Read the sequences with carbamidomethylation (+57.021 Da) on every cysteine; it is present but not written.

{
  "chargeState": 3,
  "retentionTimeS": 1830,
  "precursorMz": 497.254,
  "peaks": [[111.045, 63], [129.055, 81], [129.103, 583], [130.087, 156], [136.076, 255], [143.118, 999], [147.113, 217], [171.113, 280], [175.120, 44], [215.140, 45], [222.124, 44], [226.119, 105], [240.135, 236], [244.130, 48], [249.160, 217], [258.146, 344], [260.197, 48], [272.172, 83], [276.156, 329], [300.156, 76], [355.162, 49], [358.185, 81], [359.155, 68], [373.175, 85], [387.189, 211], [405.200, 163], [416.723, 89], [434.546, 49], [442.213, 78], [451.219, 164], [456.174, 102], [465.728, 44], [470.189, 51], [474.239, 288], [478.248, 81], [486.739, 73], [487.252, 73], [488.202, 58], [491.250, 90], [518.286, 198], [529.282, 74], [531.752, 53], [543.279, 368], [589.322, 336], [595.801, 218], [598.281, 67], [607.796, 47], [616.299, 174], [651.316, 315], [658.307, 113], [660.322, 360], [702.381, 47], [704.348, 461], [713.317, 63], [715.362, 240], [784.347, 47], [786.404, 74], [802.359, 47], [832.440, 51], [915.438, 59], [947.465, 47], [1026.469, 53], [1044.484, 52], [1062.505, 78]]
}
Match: GLEKDDKDAIEEK (0.99)
Mods: none
Molecular formula: C62H104N16O26
Explained intensity: 76%
Protein match: Lon protease homolog, mitochondrial (LONP1, P36776)
Position in protein: 408-420
Peak assignments: 129.103 = y1-H2O, 130.087 = y1-NH3, 143.118 = a2, 147.113 = y1, 171.113 = b2, 244.130 = internal KD, 258.146 = y2-H2O, 276.156 = y2, 300.156 = b3, 355.162 = internal EKD-H2O, 359.155 = internal KDD, 373.175 = internal EKD, 387.189 = y3-H2O, 405.200 = y3, 416.723 = y7++, 442.213 = b8-H2O++, 451.219 = b8++, 465.728 = y8-NH3++, 474.239 = y8++, 478.248 = y12+++, 486.739 = b9++, 487.252 = internal KDDK, 488.202 = internal EKDD, 491.250 = precursor-H2O+++, 518.286 = y4, 531.752 = y9++, 543.279 = b5, 589.322 = y5, 595.801 = y10++, 607.796 = b11++, 651.316 = y11-H2O++, 658.307 = b6, 660.322 = y11++, 704.348 = y6, 786.404 = b7, 832.440 = y7, 947.465 = y8, 1044.484 = y9-H2O, 1062.505 = y9

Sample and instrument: The sample comes from Homo sapiens. Fragmentation = HCD.